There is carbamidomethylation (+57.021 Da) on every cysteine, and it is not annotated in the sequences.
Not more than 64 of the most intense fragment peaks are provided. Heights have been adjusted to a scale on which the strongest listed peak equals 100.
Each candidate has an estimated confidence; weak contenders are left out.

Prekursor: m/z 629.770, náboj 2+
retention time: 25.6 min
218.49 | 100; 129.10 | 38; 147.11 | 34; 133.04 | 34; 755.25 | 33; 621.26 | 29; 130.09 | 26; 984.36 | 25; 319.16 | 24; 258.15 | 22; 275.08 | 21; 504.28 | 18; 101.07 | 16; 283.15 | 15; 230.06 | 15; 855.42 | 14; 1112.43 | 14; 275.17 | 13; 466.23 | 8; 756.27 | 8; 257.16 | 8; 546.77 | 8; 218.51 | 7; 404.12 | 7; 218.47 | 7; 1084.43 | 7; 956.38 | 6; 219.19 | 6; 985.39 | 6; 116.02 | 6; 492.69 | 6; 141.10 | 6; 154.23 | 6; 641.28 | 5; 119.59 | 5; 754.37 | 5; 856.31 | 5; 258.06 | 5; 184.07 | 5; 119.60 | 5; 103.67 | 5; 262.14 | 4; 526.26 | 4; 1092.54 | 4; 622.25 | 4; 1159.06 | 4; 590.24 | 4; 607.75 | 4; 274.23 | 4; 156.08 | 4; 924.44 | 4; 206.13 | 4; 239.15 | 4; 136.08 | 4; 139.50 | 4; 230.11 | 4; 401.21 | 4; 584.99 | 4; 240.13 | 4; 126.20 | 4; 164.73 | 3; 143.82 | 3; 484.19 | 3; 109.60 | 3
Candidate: CNETLDTQQK + a sodium ion in place of a proton (+21.982 Da) (site open) (good, 90%)
Fragment matches: 101.07: imm Q; 129.10: y1-18; 130.09: y1-17; 133.04: a1; 147.11: y1; 230.11: int. TQ; 257.16: y2-18; 258.06: b2-17; 258.15: y2-17; 275.08: b2; 275.17: y2; 404.12: b3; 504.28: y4; 621.26: prec-17(2+); 641.28: y5; 754.37: y6; 755.25: b6; 855.42: y7; 856.31: b7; 956.38: a8; 984.36: b8; 1084.43: a9; 1112.43: b9

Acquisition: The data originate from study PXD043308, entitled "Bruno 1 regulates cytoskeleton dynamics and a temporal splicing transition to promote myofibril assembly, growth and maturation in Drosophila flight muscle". The sample originates from Drosophila melanogaster. The sample: material: flight muscle. The protein sample was treated with trypsin for digestion. Measured on Q Exactive HF (HCD).